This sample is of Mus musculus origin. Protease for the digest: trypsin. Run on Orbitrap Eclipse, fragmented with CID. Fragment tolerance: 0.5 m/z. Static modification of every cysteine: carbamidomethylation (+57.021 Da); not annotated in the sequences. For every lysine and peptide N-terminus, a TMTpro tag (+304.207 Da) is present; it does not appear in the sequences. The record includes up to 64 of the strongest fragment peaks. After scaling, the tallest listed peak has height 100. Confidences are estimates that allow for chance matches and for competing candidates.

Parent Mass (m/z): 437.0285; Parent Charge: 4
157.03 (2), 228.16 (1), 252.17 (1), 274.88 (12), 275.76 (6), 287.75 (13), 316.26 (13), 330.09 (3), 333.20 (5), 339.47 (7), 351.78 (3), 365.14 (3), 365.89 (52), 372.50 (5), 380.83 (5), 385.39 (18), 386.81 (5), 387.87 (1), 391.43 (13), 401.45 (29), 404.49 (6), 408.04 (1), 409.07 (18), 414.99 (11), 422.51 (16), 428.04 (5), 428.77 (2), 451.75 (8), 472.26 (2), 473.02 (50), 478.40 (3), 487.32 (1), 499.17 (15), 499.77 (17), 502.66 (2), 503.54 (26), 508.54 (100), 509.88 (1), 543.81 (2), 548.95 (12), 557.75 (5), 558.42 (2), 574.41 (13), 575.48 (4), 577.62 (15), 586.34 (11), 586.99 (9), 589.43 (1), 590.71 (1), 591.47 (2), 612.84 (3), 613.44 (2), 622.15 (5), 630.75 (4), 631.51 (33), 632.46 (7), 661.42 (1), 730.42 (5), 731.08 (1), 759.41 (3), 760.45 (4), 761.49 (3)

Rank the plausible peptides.
VVAGVATALAHK
Estimated probability: 0.99

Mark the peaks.
b5 2+ at 365.89, y9 3+ at 391.43, b6 2+ at 401.45, b1 at 404.49, y5 2+ at 422.51, y6 2+ at 473.02, b2 at 503.54, y7 2+ at 508.54, y8-H2O 2+ at 548.95, b3 at 574.41, b3 iso1 at 575.48, y9-H2O 2+ at 577.62, y9 2+ at 586.34, y10 2+ at 622.15, b4 at 631.51, b4 iso1 at 632.46